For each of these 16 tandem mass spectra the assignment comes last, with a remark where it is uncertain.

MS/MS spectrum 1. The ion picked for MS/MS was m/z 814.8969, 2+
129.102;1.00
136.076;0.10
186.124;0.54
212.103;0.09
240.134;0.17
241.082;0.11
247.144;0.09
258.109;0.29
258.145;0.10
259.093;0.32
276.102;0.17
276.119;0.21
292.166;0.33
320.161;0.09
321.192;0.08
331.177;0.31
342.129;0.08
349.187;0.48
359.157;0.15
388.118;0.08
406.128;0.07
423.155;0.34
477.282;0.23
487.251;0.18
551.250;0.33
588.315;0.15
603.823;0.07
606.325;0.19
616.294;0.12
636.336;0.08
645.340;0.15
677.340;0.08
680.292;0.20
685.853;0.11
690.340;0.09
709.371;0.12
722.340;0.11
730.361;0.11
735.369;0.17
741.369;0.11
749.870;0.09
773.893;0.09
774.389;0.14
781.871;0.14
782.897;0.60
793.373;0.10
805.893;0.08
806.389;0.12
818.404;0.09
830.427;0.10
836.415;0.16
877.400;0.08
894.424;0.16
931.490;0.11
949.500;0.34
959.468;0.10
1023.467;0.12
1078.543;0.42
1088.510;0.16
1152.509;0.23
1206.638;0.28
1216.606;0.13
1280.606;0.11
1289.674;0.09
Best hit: GKYKEETIEKM(+15.99)QE (99%)
Chemical formula: C69H113N17O26S
Explained peaks: 136.076 immonium Y, 186.124 b2, 240.134 KE-H2O internal, 258.109 y2-H2O, 258.145 KE internal, 259.093 y2-NH3, 276.102 M(+15.99)Q internal, 276.119 y2, 292.166 KY internal, 321.192 a3, 331.177 b3-H2O, 349.187 b3, 359.157 y3-CH4SO, 406.128 y3-NH3, 423.155 y3, 477.282 b4, 487.251 y4-CH4SO, 551.250 y4, 588.315 b5-H2O, 603.823 b10^2, 606.325 b5, 616.294 y5-CH4SO, 677.340 b11^2, 680.292 y5, 690.340 y11-CH4SO^2, 722.340 y11^2, 735.369 b6, 741.369 b12^2, 782.897 prec-CH4SO^2, 793.373 y6, 805.893 prec-H2O^2, 806.389 prec-NH3^2, 818.404 b7-H2O, 830.427 y7-CH4SO, 836.415 b7, 877.400 y7-NH3, 894.424 y7, 931.490 b8-H2O, 949.500 b8, 959.468 y8-CH4SO, 1023.467 y8, 1078.543 b9, 1088.510 y9-CH4SO, 1152.509 y9, 1206.638 b10, 1216.606 y10-CH4SO, 1280.606 y10, 1289.674 b11-CH4SO

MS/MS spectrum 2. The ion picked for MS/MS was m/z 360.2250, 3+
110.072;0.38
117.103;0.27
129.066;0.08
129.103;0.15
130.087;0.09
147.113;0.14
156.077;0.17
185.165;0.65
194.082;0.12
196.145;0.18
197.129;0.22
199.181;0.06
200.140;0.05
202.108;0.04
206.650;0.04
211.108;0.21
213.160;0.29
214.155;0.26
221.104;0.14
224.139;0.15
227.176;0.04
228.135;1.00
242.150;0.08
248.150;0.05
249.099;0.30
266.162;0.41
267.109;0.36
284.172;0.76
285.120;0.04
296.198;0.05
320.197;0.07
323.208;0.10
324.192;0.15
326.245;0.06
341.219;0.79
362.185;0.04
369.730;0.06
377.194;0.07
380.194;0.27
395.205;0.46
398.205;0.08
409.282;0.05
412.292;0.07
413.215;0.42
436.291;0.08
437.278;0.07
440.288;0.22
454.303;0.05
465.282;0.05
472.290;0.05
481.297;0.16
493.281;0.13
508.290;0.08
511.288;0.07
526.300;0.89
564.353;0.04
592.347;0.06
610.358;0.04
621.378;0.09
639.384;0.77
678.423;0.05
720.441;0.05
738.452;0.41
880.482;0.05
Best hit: VQIVIIEHK (99%)
Chemical formula: C50H87N13O13
Explained peaks: 110.072 immonium H, 129.103 y1-H2O, 130.087 y1-NH3, 147.113 y1, 185.165 IV-CO internal, 199.181 II-CO internal, 200.140 a2, 211.108 b2-NH3, 213.160 IV internal, 214.155 QI-CO internal, 227.176 II internal, 228.135 b2, 242.150 QI internal, 249.099 EH-H2O internal, 266.162 y2-H2O, 267.109 EH internal, 284.172 y2, 320.197 y5^2, 323.208 b3-H2O, 324.192 b3-NH3, 326.245 IVI internal, 341.219 b3, 362.185 IEH-H2O internal, 369.730 y6^2, 380.194 IEH internal, 395.205 y3-H2O, 412.292 a4, 413.215 y3, 440.288 b4, 454.303 QIVI internal, 481.297 y8-H2O^2, 493.281 IIEH internal, 508.290 y4-H2O, 526.300 y4, 621.378 y5-H2O, 639.384 y5, 720.441 y6-H2O, 738.452 y6

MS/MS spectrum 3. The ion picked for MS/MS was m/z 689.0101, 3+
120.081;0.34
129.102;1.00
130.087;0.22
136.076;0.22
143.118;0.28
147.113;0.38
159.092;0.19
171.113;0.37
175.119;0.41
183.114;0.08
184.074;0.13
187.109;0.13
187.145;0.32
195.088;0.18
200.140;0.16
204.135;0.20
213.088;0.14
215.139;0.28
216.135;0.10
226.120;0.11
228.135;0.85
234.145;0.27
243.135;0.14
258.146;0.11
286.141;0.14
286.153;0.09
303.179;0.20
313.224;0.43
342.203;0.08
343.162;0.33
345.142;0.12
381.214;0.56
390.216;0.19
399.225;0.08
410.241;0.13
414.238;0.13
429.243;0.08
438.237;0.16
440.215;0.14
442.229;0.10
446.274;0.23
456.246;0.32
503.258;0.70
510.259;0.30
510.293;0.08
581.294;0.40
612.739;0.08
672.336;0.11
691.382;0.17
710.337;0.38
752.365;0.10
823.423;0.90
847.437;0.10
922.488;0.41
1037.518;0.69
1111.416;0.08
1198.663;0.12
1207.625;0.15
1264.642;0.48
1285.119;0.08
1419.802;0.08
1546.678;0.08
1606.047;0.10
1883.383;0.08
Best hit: (+43.01)-MQNDRLGGLDVLEAEFSK (90%)
Chemical formula: C87H141N25O31S
Explained peaks: 120.081 immonium F, 129.102 y1-H2O, 130.087 y1-NH3, 147.113 y1, 216.135 y2-H2O, 228.135 LGG internal, 234.145 y2, 286.141 GLD internal, 342.203 VLE internal, 343.162 GGLD internal, 381.214 y3, 510.259 y4, 581.294 y5, 710.337 y6, 823.423 y7, 922.488 y8, 1037.518 y9, 1207.625 y11, 1264.642 y12

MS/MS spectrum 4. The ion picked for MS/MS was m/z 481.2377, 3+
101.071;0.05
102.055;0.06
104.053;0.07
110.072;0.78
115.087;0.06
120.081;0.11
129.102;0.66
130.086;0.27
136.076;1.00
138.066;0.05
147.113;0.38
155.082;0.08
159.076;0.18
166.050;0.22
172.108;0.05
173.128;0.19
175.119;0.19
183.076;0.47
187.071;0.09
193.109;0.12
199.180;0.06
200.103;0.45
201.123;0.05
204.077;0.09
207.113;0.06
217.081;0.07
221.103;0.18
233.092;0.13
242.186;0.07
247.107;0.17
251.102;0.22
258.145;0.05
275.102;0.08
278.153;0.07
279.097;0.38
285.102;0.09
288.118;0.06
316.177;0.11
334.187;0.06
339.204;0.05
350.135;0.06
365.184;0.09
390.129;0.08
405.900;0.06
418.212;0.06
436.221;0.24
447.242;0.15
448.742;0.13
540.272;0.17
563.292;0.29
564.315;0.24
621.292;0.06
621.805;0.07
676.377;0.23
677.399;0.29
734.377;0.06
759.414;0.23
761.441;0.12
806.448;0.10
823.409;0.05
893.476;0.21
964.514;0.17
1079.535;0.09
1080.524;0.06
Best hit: AQYDASELKASMK (99%)
Chemical formula: C61H100N16O22S
Explained peaks: 101.071 immonium Q, 102.055 immonium E, 104.053 immonium M, 129.102 y1-H2O, 130.086 y1-NH3, 136.076 immonium Y, 147.113 y1, 159.076 AS internal, 172.108 a2, 183.076 b2-NH3, 187.071 DA internal, 200.103 b2, 217.081 SE internal, 242.186 LK internal, 251.102 YD-CO internal, 278.153 y2, 279.097 YD internal, 288.118 ASE internal, 339.204 y6^2, 350.135 YDA internal, 365.184 y3, 418.212 y4-H2O, 436.221 y4, 447.242 y8^2, 540.272 y10^2, 564.315 y5, 621.805 y11^2, 677.399 y6, 806.448 y7, 893.476 y8, 964.514 y9, 1079.535 y10

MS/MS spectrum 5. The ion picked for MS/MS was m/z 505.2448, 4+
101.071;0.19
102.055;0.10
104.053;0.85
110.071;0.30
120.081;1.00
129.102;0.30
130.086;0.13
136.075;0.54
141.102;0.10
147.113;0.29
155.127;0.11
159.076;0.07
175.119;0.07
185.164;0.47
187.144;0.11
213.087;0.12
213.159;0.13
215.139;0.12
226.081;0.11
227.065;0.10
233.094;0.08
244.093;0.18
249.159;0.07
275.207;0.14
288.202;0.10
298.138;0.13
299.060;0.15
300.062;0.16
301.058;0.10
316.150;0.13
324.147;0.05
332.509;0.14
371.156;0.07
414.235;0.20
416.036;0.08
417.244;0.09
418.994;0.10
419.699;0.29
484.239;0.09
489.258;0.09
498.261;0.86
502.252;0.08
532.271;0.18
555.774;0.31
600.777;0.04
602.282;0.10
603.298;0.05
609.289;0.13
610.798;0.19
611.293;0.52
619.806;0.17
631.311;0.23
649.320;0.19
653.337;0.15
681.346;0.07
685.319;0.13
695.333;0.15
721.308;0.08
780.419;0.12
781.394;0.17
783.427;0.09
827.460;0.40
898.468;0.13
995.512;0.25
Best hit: LTGTEFMQDPDEEHLKK (99%)
Chemical formula: C87H136N22O31S
Explained peaks: 101.071 immonium Q, 102.055 immonium E, 104.053 immonium M, 110.071 immonium H, 120.081 immonium F, 129.102 y1-H2O, 130.086 y1-NH3, 147.113 y1, 159.076 TG internal, 187.144 a2, 213.087 DP internal, 215.139 b2, 244.093 QD internal, 275.207 y2, 332.509 y8^3, 484.239 b5-H2O, 489.258 y8-H2O^2, 498.261 y8^2, 502.252 b5, 555.774 y9^2, 610.798 y10-H2O^2, 611.293 y10-NH3^2, 619.806 y10^2, 631.311 b6-H2O, 649.320 b6, 685.319 y11^2, 783.427 y6, 898.468 y7, 995.512 y8

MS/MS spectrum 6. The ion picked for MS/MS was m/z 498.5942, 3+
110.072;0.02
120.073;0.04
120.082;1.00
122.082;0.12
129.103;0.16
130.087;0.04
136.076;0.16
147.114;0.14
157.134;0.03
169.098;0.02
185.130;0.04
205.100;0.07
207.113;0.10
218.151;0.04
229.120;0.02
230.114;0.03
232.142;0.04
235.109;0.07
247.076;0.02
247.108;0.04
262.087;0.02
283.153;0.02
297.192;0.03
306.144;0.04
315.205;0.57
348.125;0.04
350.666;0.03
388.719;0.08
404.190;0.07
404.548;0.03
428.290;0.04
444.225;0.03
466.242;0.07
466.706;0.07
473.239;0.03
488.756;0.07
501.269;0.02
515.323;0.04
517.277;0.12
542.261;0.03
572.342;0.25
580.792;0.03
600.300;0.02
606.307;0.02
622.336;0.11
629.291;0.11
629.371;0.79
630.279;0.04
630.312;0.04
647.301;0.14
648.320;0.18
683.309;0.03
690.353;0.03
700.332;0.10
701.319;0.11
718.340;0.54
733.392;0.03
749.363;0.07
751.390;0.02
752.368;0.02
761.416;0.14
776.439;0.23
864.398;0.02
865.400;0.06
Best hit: KNTESSAFGGSLPAK (99%)
Chemical formula: C64H104N18O23
Explained peaks: 120.082 immonium F, 129.103 y1-H2O, 130.087 y1-NH3, 147.114 y1, 169.098 PA internal, 205.100 FG internal, 218.151 y2, 297.192 y3-H2O, 306.144 SAF internal, 315.205 y3, 350.666 b7-H2O^2, 388.719 y8^2, 428.290 y4, 473.239 b4, 515.323 y5, 542.261 b5-H2O, 572.342 y6, 629.291 b6-H2O, 629.371 y7, 630.279 b6-NH3, 630.312 b13-NH3^2, 647.301 b6, 700.332 b7-H2O, 701.319 b7-NH3, 718.340 b7, 776.439 y8, 865.400 b8

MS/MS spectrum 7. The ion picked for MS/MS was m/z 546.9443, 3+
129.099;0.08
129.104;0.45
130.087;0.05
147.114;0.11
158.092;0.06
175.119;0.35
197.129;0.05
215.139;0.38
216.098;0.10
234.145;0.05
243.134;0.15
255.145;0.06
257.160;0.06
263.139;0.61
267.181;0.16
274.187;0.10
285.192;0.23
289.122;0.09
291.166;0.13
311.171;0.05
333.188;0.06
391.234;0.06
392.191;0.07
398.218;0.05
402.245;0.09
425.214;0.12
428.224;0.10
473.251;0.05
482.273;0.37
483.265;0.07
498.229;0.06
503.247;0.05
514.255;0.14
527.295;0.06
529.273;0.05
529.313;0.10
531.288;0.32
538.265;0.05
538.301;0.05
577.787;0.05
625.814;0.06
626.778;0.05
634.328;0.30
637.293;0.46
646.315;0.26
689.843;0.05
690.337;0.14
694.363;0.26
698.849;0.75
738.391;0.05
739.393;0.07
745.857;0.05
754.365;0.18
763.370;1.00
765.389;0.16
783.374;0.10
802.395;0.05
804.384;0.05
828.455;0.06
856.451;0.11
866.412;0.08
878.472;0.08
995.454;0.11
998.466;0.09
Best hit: LEELRSQHDEQVR (99%)
Chemical formula: C67H111N23O25
Explained peaks: 158.092 y1-NH3, 175.119 y1, 215.139 a2, 216.098 SQ internal, 243.134 b2, 257.160 y2-NH3, 274.187 y2, 392.191 y6^2, 402.245 y3, 531.288 y4, 577.787 y9^2, 625.814 y10-NH3^2, 634.328 y10^2, 646.315 y5, 689.843 y11-H2O^2, 690.337 y11-NH3^2, 698.849 y11^2, 754.365 y12-H2O^2, 763.370 y12^2, 783.374 y6, 828.455 a7, 856.451 b7, 998.466 y8

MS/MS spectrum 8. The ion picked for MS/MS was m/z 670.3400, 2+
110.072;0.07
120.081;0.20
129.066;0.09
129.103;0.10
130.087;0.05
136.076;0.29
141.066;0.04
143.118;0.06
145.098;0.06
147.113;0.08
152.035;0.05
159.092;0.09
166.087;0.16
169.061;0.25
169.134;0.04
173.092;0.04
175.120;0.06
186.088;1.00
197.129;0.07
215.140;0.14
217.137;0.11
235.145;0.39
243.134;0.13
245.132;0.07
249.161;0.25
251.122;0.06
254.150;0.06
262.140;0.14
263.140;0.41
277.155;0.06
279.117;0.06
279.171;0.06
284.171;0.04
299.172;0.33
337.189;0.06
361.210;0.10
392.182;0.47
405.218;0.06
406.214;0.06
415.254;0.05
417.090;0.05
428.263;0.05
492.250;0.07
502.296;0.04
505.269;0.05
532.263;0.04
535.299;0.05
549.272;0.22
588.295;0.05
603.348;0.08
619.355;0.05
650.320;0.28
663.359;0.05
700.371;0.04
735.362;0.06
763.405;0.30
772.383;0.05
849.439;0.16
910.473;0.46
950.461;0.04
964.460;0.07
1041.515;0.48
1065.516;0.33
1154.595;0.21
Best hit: GQIMFLTGMVDK (99%)
Chemical formula: C59H98N14O17S2
Explained peaks: 120.081 immonium F, 129.103 y1-H2O, 130.087 y1-NH3, 147.113 y1, 169.061 b2-NH3, 186.088 b2, 197.129 LT-H2O internal, 215.140 LT internal, 217.137 IM-CO internal, 245.132 IM internal, 251.122 MF-CO internal, 262.140 y2, 279.117 MF internal, 299.172 b3, 361.210 y3, 492.250 y4, 549.272 y5, 650.320 y6, 763.405 y7, 910.473 y8, 1041.515 y9, 1154.595 y10

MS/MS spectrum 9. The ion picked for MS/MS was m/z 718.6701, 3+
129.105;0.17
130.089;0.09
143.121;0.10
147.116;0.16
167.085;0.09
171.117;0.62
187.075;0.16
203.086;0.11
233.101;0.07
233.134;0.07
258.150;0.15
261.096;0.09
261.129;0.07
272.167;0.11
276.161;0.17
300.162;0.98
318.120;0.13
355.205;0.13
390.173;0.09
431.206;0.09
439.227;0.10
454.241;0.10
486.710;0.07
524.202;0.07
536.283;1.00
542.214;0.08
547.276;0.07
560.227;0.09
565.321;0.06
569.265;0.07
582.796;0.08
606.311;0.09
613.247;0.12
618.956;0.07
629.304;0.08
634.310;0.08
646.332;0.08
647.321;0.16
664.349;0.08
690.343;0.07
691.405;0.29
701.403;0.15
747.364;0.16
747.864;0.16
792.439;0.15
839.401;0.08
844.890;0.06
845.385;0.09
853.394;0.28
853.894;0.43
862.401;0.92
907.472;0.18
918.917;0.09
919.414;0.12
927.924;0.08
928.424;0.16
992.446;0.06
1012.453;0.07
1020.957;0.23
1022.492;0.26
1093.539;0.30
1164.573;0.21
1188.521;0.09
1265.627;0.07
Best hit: LGEMWSEQSAKDKQPYEQ (60%)
Explained peaks: 853.394 y14-H2O^2, 853.894 y14-NH3^2, 862.401 y14^2, 918.917 y15-H2O^2, 919.414 y15-NH3^2, 927.924 y15^2, 928.424 y15^2+i, 992.446 y16^2, 1012.453 y17-NH3^2, 1020.957 y17^2

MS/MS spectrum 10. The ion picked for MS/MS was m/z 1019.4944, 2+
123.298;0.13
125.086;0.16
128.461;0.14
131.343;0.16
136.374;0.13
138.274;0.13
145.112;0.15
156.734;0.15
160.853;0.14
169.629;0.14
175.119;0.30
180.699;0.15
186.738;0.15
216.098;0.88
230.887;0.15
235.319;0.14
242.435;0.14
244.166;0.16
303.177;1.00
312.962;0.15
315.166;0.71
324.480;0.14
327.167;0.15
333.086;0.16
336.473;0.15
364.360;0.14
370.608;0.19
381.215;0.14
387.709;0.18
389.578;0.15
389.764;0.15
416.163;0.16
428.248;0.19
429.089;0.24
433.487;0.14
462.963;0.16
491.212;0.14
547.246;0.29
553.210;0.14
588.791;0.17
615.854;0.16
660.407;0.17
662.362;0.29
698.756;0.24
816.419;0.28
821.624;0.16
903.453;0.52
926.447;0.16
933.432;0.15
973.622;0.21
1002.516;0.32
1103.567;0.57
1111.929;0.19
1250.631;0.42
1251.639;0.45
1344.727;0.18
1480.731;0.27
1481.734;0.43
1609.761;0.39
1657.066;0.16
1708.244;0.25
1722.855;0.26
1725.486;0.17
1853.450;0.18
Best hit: TNVLETEFTVSGLVEDQR with an M+1 precursor (90%)
Chemical formula: C87H141N23O33
Explained peaks: 175.119 y1, 216.098 b2, 303.177 y2, 315.166 b3, 428.248 b4, 547.246 y4, 816.419 y7, 903.453 y8, 1002.516 y9, 1103.567 y10, 1250.631 y11, 1251.639 y11+i, 1480.731 y13, 1481.734 y13+i, 1609.761 y14, 1722.855 y15

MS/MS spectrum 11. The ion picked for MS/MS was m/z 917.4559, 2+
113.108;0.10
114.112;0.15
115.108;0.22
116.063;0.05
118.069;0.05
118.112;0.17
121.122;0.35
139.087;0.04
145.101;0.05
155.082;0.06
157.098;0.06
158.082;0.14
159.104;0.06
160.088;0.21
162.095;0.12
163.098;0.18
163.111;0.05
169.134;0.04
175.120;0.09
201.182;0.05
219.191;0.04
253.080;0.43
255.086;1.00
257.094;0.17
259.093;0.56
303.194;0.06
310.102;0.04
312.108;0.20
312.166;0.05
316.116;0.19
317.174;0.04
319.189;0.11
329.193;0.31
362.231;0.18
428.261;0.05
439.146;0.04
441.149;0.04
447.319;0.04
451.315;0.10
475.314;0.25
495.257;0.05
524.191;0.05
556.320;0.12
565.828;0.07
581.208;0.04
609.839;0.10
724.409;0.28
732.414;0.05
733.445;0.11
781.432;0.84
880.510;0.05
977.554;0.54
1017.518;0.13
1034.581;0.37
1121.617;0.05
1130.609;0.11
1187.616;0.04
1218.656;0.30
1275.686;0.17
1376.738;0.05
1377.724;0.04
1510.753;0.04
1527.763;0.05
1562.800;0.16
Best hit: N(+0.98)RGETGPSGPVGPAGAVGPR (65%); else NRGETGPSGPVGPAGAVGPR with an M+1 precursor (35%)
Explained peaks (top candidate): 175.120 y1, 312.166 y3-NH3, 329.193 y3, 428.261 y4, 495.257 PSGPVG internal, 556.320 y6, 609.839 y14^2, 724.409 y8, 781.432 y9, 880.510 y10, 977.554 y11, 1034.581 y12, 1121.617 y13, 1218.656 y14, 1275.686 y15, 1376.738 y16, 1562.800 y18

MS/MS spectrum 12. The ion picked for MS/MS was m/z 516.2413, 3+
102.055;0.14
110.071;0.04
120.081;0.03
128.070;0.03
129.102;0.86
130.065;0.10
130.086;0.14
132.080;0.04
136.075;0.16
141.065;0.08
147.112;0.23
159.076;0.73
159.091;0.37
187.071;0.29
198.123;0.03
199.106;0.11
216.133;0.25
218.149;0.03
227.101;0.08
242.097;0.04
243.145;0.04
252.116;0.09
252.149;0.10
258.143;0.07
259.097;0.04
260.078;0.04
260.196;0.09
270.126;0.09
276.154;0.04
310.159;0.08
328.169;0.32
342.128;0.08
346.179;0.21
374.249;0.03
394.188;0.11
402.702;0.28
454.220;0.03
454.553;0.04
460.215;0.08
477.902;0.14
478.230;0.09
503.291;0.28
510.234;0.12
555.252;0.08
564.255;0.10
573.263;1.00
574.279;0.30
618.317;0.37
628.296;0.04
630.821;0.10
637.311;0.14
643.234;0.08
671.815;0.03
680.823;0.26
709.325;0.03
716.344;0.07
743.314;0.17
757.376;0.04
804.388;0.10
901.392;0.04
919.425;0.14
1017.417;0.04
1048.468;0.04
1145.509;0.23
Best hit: DASKPEDWDERAK (99%)
Chemical formula: C65H99N19O25
Explained peaks: 102.055 immonium E, 129.102 y1-H2O, 130.086 y1-NH3, 147.112 y1, 159.076 a2, 159.091 immonium W, 187.071 b2, 198.123 SK-H2O internal, 199.106 PE-CO internal, 216.133 SK internal, 218.149 y2, 227.101 PE internal, 243.145 y4-H2O^2, 252.149 y4^2, 342.128 PED internal, 374.249 y3, 394.188 y6-NH3^2, 402.702 y6^2, 454.220 y11^3, 454.553 y11^3+i, 460.215 y7^2, 503.291 y4, 510.234 prec-H2O^3, 564.255 y9-H2O^2, 573.263 y9^2, 618.317 y5, 628.296 b6, 637.311 y10^2, 643.234 PEDWD internal, 671.815 y11-H2O^2, 680.823 y11^2, 716.344 y12^2, 743.314 b7, 804.388 y6, 919.425 y7, 1048.468 y8, 1145.509 y9

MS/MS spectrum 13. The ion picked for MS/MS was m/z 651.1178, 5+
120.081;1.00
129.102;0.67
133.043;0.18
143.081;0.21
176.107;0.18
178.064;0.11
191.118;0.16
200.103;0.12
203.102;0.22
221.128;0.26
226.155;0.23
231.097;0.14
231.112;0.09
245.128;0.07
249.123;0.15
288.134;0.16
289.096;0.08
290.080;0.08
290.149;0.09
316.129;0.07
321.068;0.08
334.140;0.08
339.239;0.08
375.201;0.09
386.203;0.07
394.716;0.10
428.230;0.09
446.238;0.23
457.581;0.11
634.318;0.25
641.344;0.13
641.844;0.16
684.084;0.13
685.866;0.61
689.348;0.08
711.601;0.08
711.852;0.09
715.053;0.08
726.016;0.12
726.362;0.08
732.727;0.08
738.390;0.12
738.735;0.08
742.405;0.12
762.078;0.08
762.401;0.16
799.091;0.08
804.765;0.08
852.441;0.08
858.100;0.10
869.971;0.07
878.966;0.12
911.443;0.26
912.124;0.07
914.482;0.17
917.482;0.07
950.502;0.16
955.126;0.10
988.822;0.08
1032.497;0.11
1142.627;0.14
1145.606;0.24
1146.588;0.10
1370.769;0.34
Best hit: AAFTEC(+57.02)C(+57.02)QAADKAAC(+57.02)LLPKLDELRDEGKA (99%)
Chemical formula: C136H223N39O47S3
Explained peaks: 120.081 immonium F, 133.043 immonium C(cam), 143.081 b2, 290.149 b3, 339.239 LPK internal, 386.203 y4-H2O, 394.716 y7^2, 457.581 y12^3, 685.866 y12^2, 738.390 y20^3, 742.405 y13^2, 762.078 y21^3, 804.765 y22^3, 858.100 y23^3, 869.971 y15-H2O^2, 878.966 y15^2, 911.443 y24^3, 914.482 y16^2, 1032.497 y9

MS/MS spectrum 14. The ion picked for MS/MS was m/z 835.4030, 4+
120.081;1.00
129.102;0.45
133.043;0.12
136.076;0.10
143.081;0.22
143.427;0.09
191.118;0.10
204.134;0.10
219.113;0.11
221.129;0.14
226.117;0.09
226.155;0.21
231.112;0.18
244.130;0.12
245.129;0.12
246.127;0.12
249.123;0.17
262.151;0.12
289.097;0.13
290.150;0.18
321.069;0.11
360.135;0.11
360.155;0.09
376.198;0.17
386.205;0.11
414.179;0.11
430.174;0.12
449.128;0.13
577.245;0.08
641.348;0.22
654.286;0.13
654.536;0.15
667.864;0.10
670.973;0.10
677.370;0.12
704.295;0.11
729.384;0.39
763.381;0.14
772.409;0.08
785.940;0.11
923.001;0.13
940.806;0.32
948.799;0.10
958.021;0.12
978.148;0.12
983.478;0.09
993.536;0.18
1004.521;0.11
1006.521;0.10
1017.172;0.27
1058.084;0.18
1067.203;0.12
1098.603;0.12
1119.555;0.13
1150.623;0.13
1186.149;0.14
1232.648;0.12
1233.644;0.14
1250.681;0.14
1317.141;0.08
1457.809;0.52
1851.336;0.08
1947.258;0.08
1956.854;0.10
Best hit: AAFTEC(+57.02)C(+57.02)QAADKAAC(+57.02)LLPKLDELRDEGKAS (60%)
Explained peaks: 120.081 immonium F, 133.043 immonium C(cam), 143.081 b2, 246.127 y5^2, 262.151 a3, 290.150 b3, 360.135 C(+57.02)QA internal, 386.205 AADK internal, 449.128 C(+57.02)C(+57.02)Q internal, 704.295 b13-NH3^2, 729.384 y13^2, 785.940 y14^2, 983.478 y26^3, 993.536 y18^2

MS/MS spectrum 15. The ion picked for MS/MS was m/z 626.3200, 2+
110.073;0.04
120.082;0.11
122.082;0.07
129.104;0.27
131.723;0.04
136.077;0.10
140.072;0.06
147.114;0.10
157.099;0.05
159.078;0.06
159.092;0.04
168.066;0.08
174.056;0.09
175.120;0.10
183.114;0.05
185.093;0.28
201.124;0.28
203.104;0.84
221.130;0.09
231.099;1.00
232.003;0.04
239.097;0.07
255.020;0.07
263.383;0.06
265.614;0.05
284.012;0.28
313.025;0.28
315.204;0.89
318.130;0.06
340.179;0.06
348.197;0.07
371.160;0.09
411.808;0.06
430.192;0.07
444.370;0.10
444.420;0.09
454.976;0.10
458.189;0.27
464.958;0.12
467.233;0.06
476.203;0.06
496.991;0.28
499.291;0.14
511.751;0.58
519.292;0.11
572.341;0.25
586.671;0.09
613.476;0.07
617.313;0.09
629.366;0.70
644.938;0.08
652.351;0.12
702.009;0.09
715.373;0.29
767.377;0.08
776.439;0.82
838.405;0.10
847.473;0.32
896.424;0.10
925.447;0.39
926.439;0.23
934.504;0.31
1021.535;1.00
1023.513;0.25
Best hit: TESSAFGGSLPAK (99%)
Chemical formula: C54H86N14O20
Explained peaks: 120.082 immonium F, 129.104 y1-H2O, 147.114 y1, 159.078 SA internal, 201.124 y2-NH3, 203.104 a2, 231.099 b2, 315.204 y3, 318.130 b3, 458.189 b5-H2O, 476.203 b5, 572.341 y6, 617.313 prec-H2O^2, 629.366 y7, 776.439 y8, 847.473 y9, 934.504 y10, 1021.535 y11

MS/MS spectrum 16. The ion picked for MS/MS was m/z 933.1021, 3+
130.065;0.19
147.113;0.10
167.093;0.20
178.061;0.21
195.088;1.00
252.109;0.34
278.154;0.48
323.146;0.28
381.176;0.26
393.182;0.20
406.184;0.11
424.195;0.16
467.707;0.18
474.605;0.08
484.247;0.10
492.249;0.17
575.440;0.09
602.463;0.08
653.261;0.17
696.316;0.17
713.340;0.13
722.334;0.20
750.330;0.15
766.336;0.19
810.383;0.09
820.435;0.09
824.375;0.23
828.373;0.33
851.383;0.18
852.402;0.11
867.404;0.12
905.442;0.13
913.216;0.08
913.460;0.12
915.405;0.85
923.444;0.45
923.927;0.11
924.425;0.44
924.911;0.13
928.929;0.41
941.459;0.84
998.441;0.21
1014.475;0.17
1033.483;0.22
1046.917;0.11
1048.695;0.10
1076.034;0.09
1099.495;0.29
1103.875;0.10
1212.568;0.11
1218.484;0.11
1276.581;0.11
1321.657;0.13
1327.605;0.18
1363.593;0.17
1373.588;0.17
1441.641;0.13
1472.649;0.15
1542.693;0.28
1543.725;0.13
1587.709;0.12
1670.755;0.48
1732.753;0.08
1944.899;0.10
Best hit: (+43.01)-NSFKADVKGHGATNDLTFTEEVDMK (90%)
Chemical formula: C119H185N33O43S
Explained peaks: 147.113 y1, 252.109 GHG internal, 278.154 y2, 323.146 GHGA internal, 393.182 y3, 492.249 y4, 750.330 y6, 851.383 y7, 923.927 y17-H2O^2, 924.425 y17-NH3^2, 998.441 y8, 1099.495 y9, 1212.568 y10, 1327.605 y11, 1441.641 y12, 1542.693 y13, 1670.755 y15

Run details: In terms of species, the sample is from Homo sapiens. MS2 fragmentation method: HCD.